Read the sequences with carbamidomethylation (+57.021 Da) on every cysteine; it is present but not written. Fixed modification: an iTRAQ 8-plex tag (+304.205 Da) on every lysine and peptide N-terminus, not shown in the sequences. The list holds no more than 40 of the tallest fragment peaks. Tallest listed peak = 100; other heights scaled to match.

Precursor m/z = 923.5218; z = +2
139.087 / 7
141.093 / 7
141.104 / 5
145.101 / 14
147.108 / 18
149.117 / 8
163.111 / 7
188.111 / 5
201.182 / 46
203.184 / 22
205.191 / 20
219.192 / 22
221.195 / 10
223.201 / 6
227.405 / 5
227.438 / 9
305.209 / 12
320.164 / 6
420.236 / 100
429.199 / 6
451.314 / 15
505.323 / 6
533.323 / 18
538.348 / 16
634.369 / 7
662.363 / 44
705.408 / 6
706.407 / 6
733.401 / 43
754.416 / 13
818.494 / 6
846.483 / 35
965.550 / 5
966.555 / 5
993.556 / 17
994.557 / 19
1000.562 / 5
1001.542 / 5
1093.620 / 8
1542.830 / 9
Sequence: DIEALFVSESK
Chance of being right: 0.99
Chemical formula: C69[13C]14H136N18[15N]2O26
Mass error: -3.0 ppm
Matched intensity: 58%
Bond coverage: 9 of 10
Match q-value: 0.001
Precursor neutral mass: 1845.029 Da
Residues whose order the peaks leave open: S8-E9
Peak labels:
305.209  tag ion
420.236  b1+
451.314  y1+
505.323  a2+
533.323  b2+
538.348  y2+
634.369  a3+
662.363  b3+
705.408  y10-NH3++
733.401  b4+
754.416  y4+
818.494  a5+
846.483  b5+
993.556  b6+
994.557  b6+ M+1
1000.562  y6+

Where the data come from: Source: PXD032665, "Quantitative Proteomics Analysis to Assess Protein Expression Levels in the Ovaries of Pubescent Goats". In terms of species, the sample is from Capra hircus. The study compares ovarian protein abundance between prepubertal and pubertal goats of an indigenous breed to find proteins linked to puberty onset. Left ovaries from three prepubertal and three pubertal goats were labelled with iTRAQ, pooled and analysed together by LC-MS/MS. Experimental condition: strain: Anhui white goat; material: ovary; itraq mix: prepubertal and pubertal ovaries. The protease here was trypsin. Acquisition instrument: Q Exactive HF.